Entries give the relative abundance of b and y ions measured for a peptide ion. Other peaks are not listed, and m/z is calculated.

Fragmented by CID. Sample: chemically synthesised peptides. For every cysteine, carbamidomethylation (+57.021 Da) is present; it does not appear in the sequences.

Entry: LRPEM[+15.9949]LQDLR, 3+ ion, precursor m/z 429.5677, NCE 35
175.119	46 "y1+"
184.126	5 "b3++"
202.119	5 "y3++"
248.648	3 "b4++"
266.148	83 "y4++"
270.192	344 "b2+"
288.203	532 "y2+"
322.165	888 "b5++"
322.690	888 "y5++"
367.245	18 "b3+"
378.707	938 "b6++"
396.208	62 "y6++"
403.230	1000 "y3+"
442.737	745 "b7++"
460.729	33 "y7++"
496.288	92 "b4+"
500.250	508 "b8++"
509.255	495 "y8++"
531.289	825 "y4+"
556.792	58 "b9++"
587.306	54 "y9++"
643.323	400 "b5+"
644.373	432 "y5+"
756.407	94 "b6+"
791.408	5 "y6+"
884.466	1 "b7+"
999.493	2 "b8+"

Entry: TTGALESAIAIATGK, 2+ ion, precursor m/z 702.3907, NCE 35
203.103	15 "b2+"
204.134	22 "y2+"
260.124	24 "b3+"
305.182	191 "y3+"
331.161	113 "b4+"
337.216	3 "y7++"
376.219	500 "y4+"
416.250	38 "y9++"
444.245	155 "b5+"
480.772	1 "y10++"
489.303	356 "y5+"
537.314	99 "y11++"
560.340	492 "y6+"
573.288	155 "b6+"
601.343	39 "y13++"
651.867	27 "y14++"
660.320	72 "b7+"
673.424	503 "y7+"
731.357	125 "b8+"
744.461	338 "y8+"
831.493	878 "y9+"
844.441	177 "b9+"
915.478	210 "b10+"
960.536	1000 "y10+"
1028.562	332 "b11+"
1073.620	482 "y11+"
1099.599	153 "b12+"
1144.657	56 "y12+"
1200.647	82 "b13+"
1201.679	374 "y13+"
1257.668	5 "b14+"
1302.726	2 "y14+"

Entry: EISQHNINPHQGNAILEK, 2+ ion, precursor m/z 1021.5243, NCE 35
389.239	116 "y3+"
458.225	7 "b4+"
502.324	69 "y4+"
517.257	6 "b9++"
573.361	64 "y5+"
585.786	16 "b10++"
595.283	100 "b5+"
667.365	4 "y12++"
678.326	2 "b12++"
687.404	53 "y6+"
709.326	148 "b6+"
724.386	14 "y13++"
735.348	36 "b13++"
744.425	290 "y7+"
770.866	108 "b14++"
792.916	233 "y14++"
822.410	345 "b7+"
827.408	231 "b15++"
872.484	132 "y8+"
883.950	271 "b16++"
900.461	305 "y16++"
936.453	622 "b8+"
948.472	669 "b17++"
1009.543	182 "y9+"
1033.506	17 "b9+"
1106.595	1000 "y10+"
1170.565	154 "b10+"
1220.638	442 "y11+"
1298.624	195 "b11+"
1333.722	147 "y12+"
1355.645	29 "b12+"
1447.765	201 "y13+"
1469.688	39 "b13+"
1540.725	46 "b14+"
1584.824	42 "y14+"
1653.809	88 "b15+"
1712.883	2 "y15+"
1766.893	11 "b16+"
1799.915	2 "y16+"
1895.936	1 "b17+"

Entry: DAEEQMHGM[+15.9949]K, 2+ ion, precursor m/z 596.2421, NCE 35
187.071	132 "b2+"
294.148	14 "y2+"
316.114	211 "b3+"
351.170	282 "y3+"
438.689	178 "y7++"
445.157	191 "b4+"
488.229	289 "y4+"
503.210	465 "y8++"
538.729	1000 "y9++"
573.215	471 "b5+"
619.269	647 "y5+"
704.256	75 "b6+"
747.328	114 "y6+"
841.315	531 "b7+"
876.370	338 "y7+"
898.336	207 "b8+"
1005.413	68 "y8+"
1045.371	336 "b9+"
1076.450	15 "y9+"

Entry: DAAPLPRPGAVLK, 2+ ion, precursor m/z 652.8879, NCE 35
187.071	14 "b2+"
258.108	30 "b3+"
260.197	43 "y2+"
355.161	30 "b4+"
359.265	9 "y3+"
361.203	1 "b7++"
370.742	1 "y7++"
419.269	57 "y8++"
430.302	10 "y4+"
438.240	6 "b9++"
468.245	25 "b5+"
473.759	3 "b10++"
475.811	10 "y9++"
487.324	12 "y5+"
523.293	18 "b11++"
524.337	1000 "y10++"
559.856	280 "y11++"
565.298	3 "b6+"
579.835	19 "b12++"
584.377	52 "y6+"
595.374	533 "y12++"
721.399	50 "b7+"
740.478	12 "y7+"
818.452	5 "b8+"
837.531	353 "y8+"
875.473	6 "b9+"
946.510	42 "b10+"
950.615	33 "y9+"
1045.579	182 "b11+"
1047.667	292 "y10+"
1118.704	9 "y11+"
1158.663	162 "b12+"

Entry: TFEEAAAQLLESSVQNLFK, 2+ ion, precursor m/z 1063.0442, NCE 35
407.265	97 "y3+"
507.209	23 "b4+"
521.308	288 "y4+"
526.275	20 "y9++"
578.246	44 "b5+"
582.817	7 "y10++"
639.359	53 "y11++"
649.283	400 "b6+"
649.367	400 "y5+"
703.388	49 "y12++"
720.320	254 "b7+"
748.435	262 "y6+"
774.425	12 "y14++"
835.467	571 "y7+"
848.378	179 "b8+"
874.465	153 "y16++"
922.499	1000 "y8+"
961.463	380 "b9+"
1051.542	641 "y9+"
1074.547	219 "b10+"
1164.626	538 "y10+"
1203.589	470 "b11+"
1277.710	245 "y11+"
1290.621	262 "b12+"
1377.653	49 "b13+"
1405.769	218 "y12+"
1476.722	287 "b14+"
1476.806	287 "y13+"
1547.843	74 "y14+"
1604.780	143 "b15+"
1618.880	20 "y15+"
1718.823	30 "b16+"
1831.907	109 "b17+"
1876.965	11 "y17+"
1978.976	31 "b18+"

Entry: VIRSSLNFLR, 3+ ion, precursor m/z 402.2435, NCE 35
144.605	1 "y2++"
175.119	96 "y1+"
185.134	199 "b3++"
213.160	111 "b2+"
218.139	80 "y3++"
228.650	19 "b4++"
272.166	53 "b5++"
275.161	296 "y4++"
288.203	368 "y2+"
328.708	392 "b6++"
331.703	69 "y5++"
369.261	51 "b3+"
375.219	10 "y6++"
385.730	413 "b7++"
418.735	8 "y7++"
435.271	686 "y3+"
456.293	19 "b4+"
459.264	118 "b8++"
496.785	525 "y8++"
515.806	21 "b9++"
543.325	234 "b5+"
549.314	1000 "y4+"
553.327	177 "y9++"
656.409	295 "b6+"
662.398	20 "y5+"
749.430	2 "y6+"
770.452	70 "b7+"
836.462	3 "y7+"
917.520	6 "b8+"

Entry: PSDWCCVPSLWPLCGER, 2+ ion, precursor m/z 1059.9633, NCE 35
300.119	3 "b3+"
304.162	1 "y2+"
361.183	8 "y3+"
486.198	32 "b4+"
521.214	35 "y4+"
559.277	10 "y9++"
634.298	22 "y5+"
646.229	42 "b5+"
657.337	3 "y11++"
731.350	627 "y6+"
737.352	2 "y12++"
806.260	49 "b6+"
817.368	3 "y13++"
905.328	296 "b7+"
910.407	33 "y14++"
917.430	308 "y7+"
967.921	8 "y15++"
1002.381	37 "b8+"
1011.437	19 "y16++"
1030.514	46 "y8+"
1089.413	21 "b9+"
1117.546	40 "y9+"
1202.497	116 "b10+"
1214.599	1000 "y10+"
1313.667	81 "y11+"
1388.576	232 "b11+"
1473.698	95 "y12+"
1485.629	9 "b12+"
1598.713	41 "b13+"
1633.728	40 "y13+"
1758.744	11 "b14+"
1815.765	1 "b15+"
1819.808	13 "y14+"
1934.835	1 "y15+"
1944.808	10 "b16+"

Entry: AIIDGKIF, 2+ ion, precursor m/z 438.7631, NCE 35
166.086	70 "y1+"
185.128	404 "b2+"
279.170	16 "y2+"
298.213	110 "b3+"
299.682	30 "b6++"
346.703	429 "y6++"
403.245	28 "y7++"
407.265	13 "y3+"
413.239	62 "b4+"
464.287	156 "y4+"
470.261	4 "b5+"
579.314	438 "y5+"
598.356	23 "b6+"
692.398	1000 "y6+"
711.440	145 "b7+"
805.482	2 "y7+"

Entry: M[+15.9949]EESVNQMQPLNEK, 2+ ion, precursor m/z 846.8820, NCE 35
276.155	18 "y2+"
277.085	31 "b2+"
390.198	81 "y3+"
406.128	109 "b3+"
430.221	3 "y7++"
493.160	36 "b4+"
494.250	7 "y8++"
503.282	13 "y4+"
551.271	5 "y9++"
592.228	46 "b5+"
600.335	1000 "y5+"
644.322	22 "y11++"
706.271	39 "b6+"
708.843	20 "y12++"
728.394	168 "y6+"
773.364	31 "y13++"
834.330	60 "b7+"
859.434	109 "y7+"
965.370	84 "b8+"
987.493	91 "y8+"
1093.429	464 "b9+"
1101.536	347 "y9+"
1190.482	15 "b10+"
1200.604	57 "y10+"
1287.636	126 "y11+"
1303.566	63 "b11+"
1416.679	47 "y12+"
1417.609	66 "b12+"
1545.721	9 "y13+"
1546.651	37 "b13+"

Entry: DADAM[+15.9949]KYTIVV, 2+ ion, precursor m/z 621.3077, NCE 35
187.071	4 "b2+"
217.155	96 "y2+"
302.098	17 "b3+"
330.239	9 "y3+"
373.135	9 "b4+"
406.168	1 "b7++"
431.286	7 "y4+"
435.244	1 "y7++"
456.692	27 "b8++"
470.762	3 "y8++"
513.234	324 "b9++"
520.171	41 "b5+"
528.276	12 "y9++"
562.768	1000 "b10++"
594.350	9 "y5+"
648.266	13 "b6+"
722.445	13 "y6+"
811.329	18 "b7+"
869.480	13 "y7+"
912.377	52 "b8+"
940.517	7 "y8+"
1025.461	424 "b9+"
1055.544	5 "y9+"
1124.529	31 "b10+"
1126.581	1 "y10+"

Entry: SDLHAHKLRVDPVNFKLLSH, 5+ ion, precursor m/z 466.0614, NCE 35
156.077	85 "y1+"
203.066	76 "b2+"
221.107	1 "b6+++"
227.108	10 "b4++"
235.142	35 "y4++"
243.109	75 "y2+"
248.818	1 "y6+++"
263.805	1 "b7+++"
286.833	1 "y7+++"
299.190	13 "y5++"
301.500	5 "b8+++"
316.150	12 "b3+"
319.855	5 "y8+++"
331.156	48 "b6++"
352.206	8 "y9+++"
353.533	8 "b9+++"
356.193	65 "y3+"
372.724	19 "y6++"
386.556	16 "b10+++"
390.549	17 "y10+++"
395.204	40 "b7++"
429.745	47 "y7++"
451.746	92 "b8++"
453.209	75 "b4+"
469.277	33 "y4+"
479.279	70 "y8++"
513.300	108 "y13+++"
524.246	78 "b5+"
527.806	878 "y9++"
528.286	1000 "b14+++"
577.309	41 "b15+++"
579.331	32 "b10++"
585.319	10 "y10++"
597.372	36 "y5+"
601.684	51 "y15+++"
620.008	19 "b16+++"
625.363	157 "y16+++"
634.854	30 "y11++"
636.844	23 "b11++"
657.702	16 "b17+++"
661.305	18 "b6+"
671.050	22 "y17+++"
685.370	39 "b12++"
695.397	17 "b18+++"
708.745	10 "y18+++"
712.904	4 "y12++"
724.408	1 "b19+++"
734.905	74 "b13++"
744.440	26 "y6+"
769.446	3 "y13++"
789.400	3 "b7+"
791.926	148 "b14++"
833.494	3 "y14++"
858.483	60 "y7+"
865.460	50 "b15++"
902.484	3 "b8+"
929.508	4 "b16++"
937.542	1 "y16++"
957.552	5 "y8+"
986.050	1 "b17++"
1054.604	5 "y9+"
1272.681	2 "b11+"
1424.801	1 "y12+"

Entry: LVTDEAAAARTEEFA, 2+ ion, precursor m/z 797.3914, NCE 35
237.123	65 "y2+"
314.207	11 "b3+"
366.166	40 "y3+"
412.201	8 "y7++"
429.234	21 "b4+"
483.238	7 "y9++"
495.209	30 "y4+"
499.767	18 "b10++"
518.757	5 "y10++"
550.291	15 "b11++"
558.277	40 "b5+"
583.278	28 "y11++"
596.256	107 "y5+"
614.812	31 "b12++"
629.314	155 "b6+"
640.791	10 "y12++"
679.333	357 "b13++"
691.315	114 "y13++"
700.351	158 "b7+"
752.357	1000 "y6+"
752.868	1000 "b14++"
771.388	227 "b8+"
823.394	325 "y7+"
842.425	259 "b9+"
894.432	325 "y8+"
965.469	265 "y9+"
998.527	361 "b10+"
1036.506	99 "y10+"
1099.574	128 "b11+"
1165.548	83 "y11+"
1228.617	250 "b12+"
1280.575	24 "y12+"
1357.659	398 "b13+"
1381.623	74 "y13+"
1504.728	1 "b14+"

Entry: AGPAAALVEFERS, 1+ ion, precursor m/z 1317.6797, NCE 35
368.193	13 "b5+"
391.194	13 "y3+"
439.230	89 "b6+"
538.262	317 "y4+"
552.314	188 "b7+"
651.382	139 "b8+"
667.305	50 "y5+"
766.373	67 "y6+"
780.425	122 "b9+"
879.457	93 "y7+"
927.493	112 "b10+"
950.494	127 "y8+"
1021.531	111 "y9+"
1056.536	117 "b11+"
1092.568	57 "y10+"
1189.621	135 "y11+"
1212.637	1000 "b12+"
1246.643	52 "y12+"